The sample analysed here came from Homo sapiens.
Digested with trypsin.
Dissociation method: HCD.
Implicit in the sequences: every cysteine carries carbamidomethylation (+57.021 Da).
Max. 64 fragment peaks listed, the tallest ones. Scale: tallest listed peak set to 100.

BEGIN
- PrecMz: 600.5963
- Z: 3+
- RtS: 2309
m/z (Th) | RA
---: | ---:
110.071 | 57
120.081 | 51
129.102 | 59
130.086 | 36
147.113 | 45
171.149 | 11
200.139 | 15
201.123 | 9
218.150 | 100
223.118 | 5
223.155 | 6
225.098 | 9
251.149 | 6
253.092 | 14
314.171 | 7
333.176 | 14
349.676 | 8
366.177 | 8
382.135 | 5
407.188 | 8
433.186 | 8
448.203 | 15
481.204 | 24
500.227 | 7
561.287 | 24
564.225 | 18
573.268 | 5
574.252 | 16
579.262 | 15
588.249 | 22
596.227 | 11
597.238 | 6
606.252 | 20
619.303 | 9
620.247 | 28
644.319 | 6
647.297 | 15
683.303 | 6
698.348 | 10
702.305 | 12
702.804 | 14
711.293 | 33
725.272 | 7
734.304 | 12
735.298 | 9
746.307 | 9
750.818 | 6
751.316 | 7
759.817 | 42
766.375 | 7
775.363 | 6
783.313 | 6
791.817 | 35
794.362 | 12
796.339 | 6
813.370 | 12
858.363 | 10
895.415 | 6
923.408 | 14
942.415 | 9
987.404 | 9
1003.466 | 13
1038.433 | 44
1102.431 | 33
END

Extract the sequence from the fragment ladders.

The precursor appears at m/z 600.5963 with charge 3+; its neutral mass is 1798.767 Da.

y series, C-terminal residue first, counted from water plus a proton (19.018):
y1 147.113: +128.095 = K
y2 218.150: +71.037 = A
y3 333.176: +115.026 = D
y4 448.203: +115.027 = D
y5 561.287: +113.084 = L/I
y6 698.348: +137.061 = H
y7 813.370: +115.022 = D
y8 942.415: +129.045 = E
Last y -> MH+ (whole peptide): 857.36 = an unread stretch

The b ladder begins at 1.007 (a proton) and is read from the N-terminus:
b ion 433.186: +432.179 = an unread stretch
b ion 564.225: +131.039 = M
b ion 711.293: +147.068 = F
b ion 858.363: +147.070 = F
b ion 987.404: +129.041 = E
b ion 1102.431: +115.027 = D

So far the sequence reads [432.179 Da]MFFEDHLDDAK, with masses in place of the unread parts. I and L are not distinguished.

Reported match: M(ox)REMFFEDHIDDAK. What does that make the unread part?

- M(ox)RE: calculated 432.179, observed 432.179
Total: 1798.765 Da calculated, 1798.767 Da from the precursor.

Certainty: very likely
Other possibilities: MREM(ox)FFEDHIDDAK (long shot)
Peak labels, taking the likeliest candidate: y1 147.113, y2 218.150, y3 333.176, y4 448.203, y5 561.287, y6 698.348, y6^2 349.676, y7 813.370, y7^2 407.188, y8 942.415, b3 433.186, b4 564.225, b5 711.293, b6 858.363, b7 987.404, b8 1102.431, b9^2 620.247, b11^2 734.304, b12^2 791.817, y1-H2O 129.102, y1-NH3 130.086, y2-H2O 200.139, y2-NH3 201.123, y7-NH3 796.339, b4-CH4SO 500.227, b5-CH4SO 647.297, b6-CH4SO 794.362, b7-CH4SO 923.408, b8-CH4SO 1038.433, a5 683.303, parent-CH4SO^3 579.262, internal HI-CO 223.155, internal DH-CO 225.098, internal HI 251.149, internal DH 253.092, internal DHI 366.177, internal EDH 382.135, internal DHID 481.204, H immonium 110.071, F immonium 120.081